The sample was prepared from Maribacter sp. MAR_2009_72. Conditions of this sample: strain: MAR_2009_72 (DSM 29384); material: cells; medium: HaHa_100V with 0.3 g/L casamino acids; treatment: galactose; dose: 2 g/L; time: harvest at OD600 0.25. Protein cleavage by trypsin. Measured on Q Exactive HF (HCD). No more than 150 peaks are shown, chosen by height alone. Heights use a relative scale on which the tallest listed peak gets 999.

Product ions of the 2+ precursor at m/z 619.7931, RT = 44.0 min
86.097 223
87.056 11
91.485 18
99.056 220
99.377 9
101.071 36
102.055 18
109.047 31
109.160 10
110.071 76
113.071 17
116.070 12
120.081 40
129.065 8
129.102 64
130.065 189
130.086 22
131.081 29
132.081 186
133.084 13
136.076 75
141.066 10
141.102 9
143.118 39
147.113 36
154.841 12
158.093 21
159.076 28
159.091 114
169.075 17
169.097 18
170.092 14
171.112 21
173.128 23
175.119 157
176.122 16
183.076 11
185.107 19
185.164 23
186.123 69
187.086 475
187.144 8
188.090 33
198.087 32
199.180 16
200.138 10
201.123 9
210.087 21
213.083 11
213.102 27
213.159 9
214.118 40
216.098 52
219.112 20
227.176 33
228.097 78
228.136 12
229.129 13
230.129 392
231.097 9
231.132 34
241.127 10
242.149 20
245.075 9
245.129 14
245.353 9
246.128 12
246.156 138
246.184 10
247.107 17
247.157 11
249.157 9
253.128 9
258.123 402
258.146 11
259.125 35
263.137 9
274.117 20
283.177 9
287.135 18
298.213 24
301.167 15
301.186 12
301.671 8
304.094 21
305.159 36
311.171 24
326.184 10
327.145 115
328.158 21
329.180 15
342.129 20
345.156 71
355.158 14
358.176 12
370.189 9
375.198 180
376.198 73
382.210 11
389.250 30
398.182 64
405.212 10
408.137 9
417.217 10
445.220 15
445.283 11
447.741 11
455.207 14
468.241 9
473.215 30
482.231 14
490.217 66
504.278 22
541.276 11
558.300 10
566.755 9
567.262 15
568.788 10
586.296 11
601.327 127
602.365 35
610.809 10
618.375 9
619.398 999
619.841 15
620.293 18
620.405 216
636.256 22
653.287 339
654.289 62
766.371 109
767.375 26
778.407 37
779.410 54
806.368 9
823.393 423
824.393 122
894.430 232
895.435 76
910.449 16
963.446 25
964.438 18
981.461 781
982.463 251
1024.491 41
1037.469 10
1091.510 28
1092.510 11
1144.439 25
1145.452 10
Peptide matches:
1. AWSAGIYDEAR (confidence 99%)
Modifications: none
Theoretical neutral mass: 1237.5728 Da
Precursor error: -0.9 ppm
Explained intensity: 55%
Backbone bonds with an ion: 8 of 10
Precursor neutral mass: 1237.572 Da
Order not shown by the fragments: A1-W2, Y7-D8
What each peak is: 175.119 is y1 | 246.156 is y2 | 375.198 is y3 | 653.287 is y5 | 327.145 is y5^2 | 766.371 is y6 | 823.393 is y7 | 894.430 is y8 | 981.461 is y9 | 258.123 is b2 | 345.156 is b3 | 473.215 is b5 | 586.296 is b6 | 158.093 is y1-NH3 | 229.129 is y2-NH3 | 636.256 is y5-NH3 | 806.368 is y7-NH3 | 963.446 is y9-H2O | 964.438 is y9-NH3 | 482.231 is y9-H2O^2 | 398.182 is b4-H2O | 455.207 is b5-H2O | 230.129 is a2 | 445.220 is a5 | 558.300 is a6 | 101.071 is int AG-CO | 129.065 is int AG | 131.081 is int SA-CO | 141.066 is int SA-H2O | 143.118 is int GI-CO | 159.076 is int SA | 171.112 is int GI | 198.087 is int SAG-H2O | 216.098 is int SAG | 242.149 is int AGI | 245.075 is int DE | 274.117 is int WS | 329.180 is int SAGI | 405.212 is int AGIY | 408.137 is int YDE | 86.097 is immonium L/I | 102.055 is immonium E | 136.076 is immonium Y | 159.091 is immonium W | 176.122 is y1+i | 231.132 is a2+i | 247.157 is y2+i | 259.125 is b2+i | 376.198 is y3+i | 654.289 is y5+i | 767.375 is y6+i | 824.393 is y7+i | 895.435 is y8+i | 982.463 is y9+i